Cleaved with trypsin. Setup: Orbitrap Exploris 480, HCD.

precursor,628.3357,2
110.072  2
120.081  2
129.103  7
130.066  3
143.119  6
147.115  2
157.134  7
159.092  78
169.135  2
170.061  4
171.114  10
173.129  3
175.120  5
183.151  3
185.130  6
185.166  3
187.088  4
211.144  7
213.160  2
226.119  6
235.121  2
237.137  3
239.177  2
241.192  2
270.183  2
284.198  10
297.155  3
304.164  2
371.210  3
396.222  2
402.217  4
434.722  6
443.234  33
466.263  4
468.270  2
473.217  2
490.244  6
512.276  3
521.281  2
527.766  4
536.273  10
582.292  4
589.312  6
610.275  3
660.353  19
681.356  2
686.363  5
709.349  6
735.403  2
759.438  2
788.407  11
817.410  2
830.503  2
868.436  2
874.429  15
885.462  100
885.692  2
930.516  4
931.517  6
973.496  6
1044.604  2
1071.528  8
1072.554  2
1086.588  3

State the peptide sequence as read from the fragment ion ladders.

Taking the precursor at m/z 628.3357 with its charge of 2+, we get a neutral mass of 1254.657 Da.

y ladder as read from the C-terminus, with water plus a proton (19.018) as the base:
y1 175.120: +156.102 = R
y2 304.164: +129.044 = E
y3 490.244: +186.080 = W
y4 589.312: +99.068 = V
y5 660.353: +71.041 = A
y6 788.407: +128.054 = Q
y7 885.462: +97.055 = P
y8 1071.528: +186.066 = W
Step from the final y ion to the whole peptide (MH+): 184.14 = a mass that would fit A + L/I

b ions read from the N-terminal end; the starting point is a proton (1.007):
b2 185.130: +184.123 = a mass that would fit A + L/I
b3 371.210: +186.080 = W
b4 468.270: +97.060 = P

So far the sequence reads [gap 184.123]WPQAVWER, with masses in place of the unread parts.

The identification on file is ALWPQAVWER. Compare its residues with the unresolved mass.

The gap of 184.123 is AL, calculated 184.121.
Total: 1254.651 Da calculated, 1254.657 Da from the precursor.

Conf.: confident
Fragment ions:
ion	m/z
y1+	175.120
y2+	304.164
y3+	490.244
y4+	589.312
y5+	660.353
y6+	788.407
y7+	885.462
y7++	443.234
y8+	1071.528
y8++	536.273
b2+	185.130
b3+	371.210
b4+	468.270
y3-NH3+	473.217
y7-NH3+	868.436
y7-NH3++	434.722
y8-NH3++	527.766
a2+	157.134
int(AV-CO)	143.119
int(AV)	171.114
int(PQ)	226.119
W immonium	159.092